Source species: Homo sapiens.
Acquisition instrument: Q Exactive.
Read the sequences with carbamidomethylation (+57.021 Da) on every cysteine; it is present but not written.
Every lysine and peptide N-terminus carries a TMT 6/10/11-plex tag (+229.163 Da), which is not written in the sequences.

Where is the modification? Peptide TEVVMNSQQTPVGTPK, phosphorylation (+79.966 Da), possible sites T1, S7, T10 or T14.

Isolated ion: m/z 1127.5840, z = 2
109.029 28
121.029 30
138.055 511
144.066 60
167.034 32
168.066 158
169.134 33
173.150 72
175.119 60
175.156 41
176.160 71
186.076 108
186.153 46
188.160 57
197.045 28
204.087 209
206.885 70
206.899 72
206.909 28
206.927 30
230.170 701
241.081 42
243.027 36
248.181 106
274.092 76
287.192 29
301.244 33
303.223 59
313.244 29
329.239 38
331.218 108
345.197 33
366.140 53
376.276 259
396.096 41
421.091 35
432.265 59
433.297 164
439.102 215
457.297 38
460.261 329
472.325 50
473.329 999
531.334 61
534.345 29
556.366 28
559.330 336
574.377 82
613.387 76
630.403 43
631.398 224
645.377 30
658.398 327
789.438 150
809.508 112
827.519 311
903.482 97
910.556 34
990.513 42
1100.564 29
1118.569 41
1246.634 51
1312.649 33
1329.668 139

Compatible with b(7) at 990.513 and b(9) at 1246.634: T10. Not compatible: S7. Supporting ion data: y(3) at 574.377, y(4) at 631.398 and y(6) at 827.519. Fit: T10, not T14. Judged by b(2) at 460.261, b(3) at 559.330 and b(4) at 658.398, the fit is to T10 and not to T1. The residue carrying it is T10: TEVVMNSQQT(ph)PVGTPK.

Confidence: almost certain, 99%
Ions assigned: intact tag (230.170), a(1) (303.223), b(1) (331.218), y(1) (376.276), a(2) (432.265), b(2) (460.261), y(2) (473.329), a(3) (531.334), y(3)-H2O (556.366), b(3) (559.330), y(3) (574.377), y(4)-H2O (613.387), a(4) (630.403), y(4) (631.398), b(4) (658.398), b(5) (789.438), y(6)-H2O (809.508), y(6) (827.519), b(6) (903.482), y(7)-H3PO4 (910.556), b(7) (990.513), b(8)-H2O (1100.564), b(8) (1118.569), b(9) (1246.634), b(10)-H3PO4 (1329.668)